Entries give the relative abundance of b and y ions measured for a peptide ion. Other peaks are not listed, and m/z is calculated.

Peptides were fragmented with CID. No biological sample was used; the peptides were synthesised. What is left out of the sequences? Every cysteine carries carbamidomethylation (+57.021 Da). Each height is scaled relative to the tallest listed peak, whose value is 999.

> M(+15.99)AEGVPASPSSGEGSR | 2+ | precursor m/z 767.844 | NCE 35
348.122 30 b(3)
405.144 30 b(4)
504.212 270 b(5)
505.237 20 y(5)
516.241 20 y(11)++
672.302 40 b(7)
694.326 10 y(15)++
759.334 80 b(8)
776.353 80 y(8)
863.385 50 y(9)
1031.475 999 y(11)
1130.544 10 y(12)
1187.565 40 y(13)

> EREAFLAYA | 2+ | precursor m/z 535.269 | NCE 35
253.118 180 y(2)
324.155 50 y(3)
409.214 40 b(7)++
437.239 30 y(4)
470.748 10 y(8)++
486.231 60 b(4)
490.745 999 b(8)++
633.299 50 b(5)
746.383 100 b(6)
817.420 420 b(7)
980.484 10 b(8)

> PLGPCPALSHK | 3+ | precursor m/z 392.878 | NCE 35
147.113 10 y(1)
211.144 80 b(2)
242.648 20 y(4)++
268.166 20 b(3)
284.172 10 y(2)
326.692 420 y(6)++
365.218 30 b(4)
371.204 140 y(3)
406.708 10 y(7)++
455.234 30 y(8)++
484.288 999 y(4)
515.761 30 b(10)++
525.249 390 b(5)
540.287 160 y(10)++
555.325 80 y(5)
652.378 320 y(6)
693.339 60 b(7)

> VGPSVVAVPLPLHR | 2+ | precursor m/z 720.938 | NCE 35
341.182 10 b(4)
440.250 50 b(5)
522.315 130 y(4)
539.319 50 b(6)
594.367 30 y(11)++
610.356 120 b(7)
635.399 20 y(5)
642.893 120 y(12)++
671.404 30 y(13)++
709.424 170 b(8)
732.452 999 y(6)
831.520 240 y(7)
902.557 360 y(8)
919.561 50 b(10)
1001.625 380 y(9)
1100.694 30 y(10)
1266.757 20 b(13)

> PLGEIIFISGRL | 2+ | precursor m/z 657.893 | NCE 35
211.144 70 b(2)
268.166 50 b(3)
288.203 20 y(2)
345.224 170 y(3)
346.708 20 y(6)++
397.208 320 b(4)
403.250 20 y(7)++
432.257 480 y(4)
510.292 310 b(5)
524.313 100 y(9)++
545.341 370 y(5)
552.824 30 y(10)++
592.345 999 b(11)++
609.366 90 y(11)++
623.376 509 b(6)
692.409 819 y(6)
770.445 250 b(7)
805.493 749 y(7)
883.529 300 b(8)
918.577 450 y(8)
970.561 170 b(9)
1027.582 10 b(10)
1047.620 60 y(9)
1104.641 569 y(10)
1183.683 20 b(11)
1217.725 50 y(11)

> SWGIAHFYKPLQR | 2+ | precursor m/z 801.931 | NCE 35
274.119 60 b(2)
303.178 447 y(2)
326.664 30 b(6)++
331.140 179 b(3)
400.198 149 b(7)++
416.262 134 y(3)
444.224 75 b(4)
476.274 45 y(7)++
481.730 60 b(8)++
513.314 745 y(4)
515.261 149 b(5)
544.804 149 y(8)++
545.777 104 b(9)++
580.322 328 y(9)++
594.303 89 b(10)++
636.864 239 y(10)++
641.409 373 y(5)
650.846 119 b(11)++
652.320 328 b(6)
665.375 373 y(11)++
714.875 149 b(12)++
758.415 999 y(12)++
804.473 45 y(6)
951.541 641 y(7)
962.452 283 b(8)
1088.600 567 y(8)
1090.547 224 b(9)
1159.637 373 y(9)
1272.721 30 y(10)
1300.684 30 b(11)
1329.743 30 y(11)
1428.742 134 b(12)

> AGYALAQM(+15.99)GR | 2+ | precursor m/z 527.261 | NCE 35
232.140 100 y(2)
292.129 160 b(3)
346.181 30 y(6)++
363.166 230 b(4)
379.176 180 y(3)
381.700 30 y(7)++
463.232 190 y(8)++
476.250 519 b(5)
491.742 50 y(9)++
507.234 529 y(4)
547.287 260 b(6)
578.271 999 y(5)
675.346 120 b(7)
691.356 569 y(6)
762.393 210 y(7)
822.381 110 b(8)
879.403 20 b(9)

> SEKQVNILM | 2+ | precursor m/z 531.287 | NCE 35
150.058 20 y(1)
217.082 50 b(2)
237.121 10 b(4)++
263.142 360 y(2)
343.677 20 b(6)++
345.177 30 b(3)
376.226 80 y(3)
400.219 380 b(7)++
423.249 20 y(7)++
456.761 999 b(8)++
473.235 60 b(4)
487.771 30 y(8)++
490.269 290 y(4)
572.304 300 b(5)
589.338 30 y(5)
686.347 140 b(6)
717.396 30 y(6)
799.431 759 b(7)
845.491 100 y(7)
912.515 330 b(8)

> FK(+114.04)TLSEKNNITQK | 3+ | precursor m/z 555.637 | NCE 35
195.610 10 b(2)++
275.171 30 y(2)
359.198 60 y(6)++
376.219 200 y(3)
390.214 260 b(2)
410.714 10 b(6)++
423.246 150 y(7)++
474.761 30 b(7)++
487.767 60 y(8)++
489.303 120 y(4)
491.261 90 b(3)
531.283 529 y(9)++
531.783 190 b(8)++
587.825 240 y(10)++
588.804 120 b(9)++
603.346 160 y(5)
604.345 130 b(4)
638.349 999 y(11)++
645.346 130 b(10)++
691.377 60 b(5)
695.870 70 b(11)++
717.389 380 y(6)
759.899 300 b(12)++
820.420 140 b(6)
845.484 40 y(7)
948.515 40 b(7)
974.527 10 y(8)
1061.559 30 y(9)
1062.558 10 b(8)

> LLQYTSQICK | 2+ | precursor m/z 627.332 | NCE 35
227.175 147 b(2)
307.143 231 y(2)
355.234 284 b(3)
368.687 32 y(6)++
420.228 200 y(3)
514.247 799 y(8)++
518.297 147 b(4)
548.286 158 y(4)
570.790 168 y(9)++
619.345 158 b(5)
635.318 410 y(5)
706.377 53 b(6)
736.366 579 y(6)
834.436 95 b(7)
899.429 999 y(7)
947.520 168 b(8)
1027.488 536 y(8)
1107.550 168 b(9)
1140.572 11 y(9)

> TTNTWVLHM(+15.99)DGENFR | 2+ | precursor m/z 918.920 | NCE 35
322.187 29 y(2)
418.193 57 b(4)
436.230 143 y(3)
511.211 57 y(8)++
567.753 57 y(9)++
604.273 57 b(5)
617.288 29 y(10)++
622.294 685 y(5)
701.309 114 b(12)++
703.341 114 b(6)
710.327 143 y(11)++
737.321 314 y(6)
758.330 29 b(13)++
760.851 171 y(12)++
816.425 57 b(7)
817.873 200 y(13)++
831.865 57 b(14)++
868.396 29 y(14)++
884.357 485 y(7)
953.484 314 b(8)
1021.416 942 y(8)
1100.519 114 b(9)
1134.500 999 y(9)
1215.546 371 b(10)
1233.568 542 y(10)
1401.610 114 b(12)
1419.647 171 y(11)
1515.653 57 b(13)
1662.722 57 b(14)

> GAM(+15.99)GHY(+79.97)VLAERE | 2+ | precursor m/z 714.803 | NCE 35
276.101 20 b(3)
304.162 200 y(2)
333.123 30 b(4)
357.109 10 b(6)++
433.204 250 y(3)
463.186 20 b(8)++
470.182 180 b(5)
480.215 20 y(7)++
498.704 30 b(9)++
504.241 509 y(4)
548.745 330 y(8)++
563.225 80 b(10)++
577.255 450 y(9)++
617.325 440 y(5)
641.276 559 b(11)++
650.773 999 y(10)++
686.292 140 y(11)++
812.280 200 b(7)
925.364 340 b(8)
959.423 470 y(7)
996.401 190 b(9)
1096.482 80 y(8)
1125.443 210 b(10)
1153.504 270 y(9)

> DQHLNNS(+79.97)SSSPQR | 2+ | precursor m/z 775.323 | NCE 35
381.152 40 b(3)
400.230 70 y(3)
487.262 60 y(4)
494.236 40 b(4)
608.279 30 b(5)
653.780 120 y(11)++
661.326 30 y(6)
717.810 999 y(12)++
722.322 50 b(6)
828.325 20 y(7)
942.368 10 y(8)
1056.411 30 y(9)
1150.416 10 b(10)
1169.495 20 y(10)

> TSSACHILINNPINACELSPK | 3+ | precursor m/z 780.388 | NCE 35
244.166 100 y(2)
276.119 10 b(3)
331.198 280 y(3)
347.156 10 b(4)
367.181 20 y(6)++
402.700 20 y(7)++
435.711 20 b(8)++
444.282 60 y(4)
459.721 30 y(8)++
492.253 40 b(9)++
507.187 30 b(5)
516.263 50 y(9)++
549.274 70 b(10)++
564.790 549 y(10)++
573.324 70 y(5)
606.296 340 b(11)++
621.811 140 y(11)++
644.246 80 b(6)
654.822 240 b(12)++
678.832 220 y(12)++
711.364 420 b(13)++
733.355 310 y(6)
735.375 300 y(13)++
757.330 230 b(7)
768.385 460 b(14)++
791.917 40 y(14)++
804.392 529 y(7)
848.459 60 y(15)++
870.414 210 b(8)
883.919 130 b(16)++
916.988 90 y(16)++
918.435 999 y(8)
948.441 80 b(17)++
983.498 250 b(9)
997.003 330 y(17)++
1004.983 849 b(18)++
1031.519 210 y(9)
1032.522 140 y(18)++
1048.499 559 b(19)++
1076.038 70 y(19)++
1097.541 170 b(10)
1119.554 20 y(20)++
1128.572 410 y(10)
1211.584 280 b(11)
1242.615 70 y(11)
1356.658 30 y(12)
1421.721 10 b(13)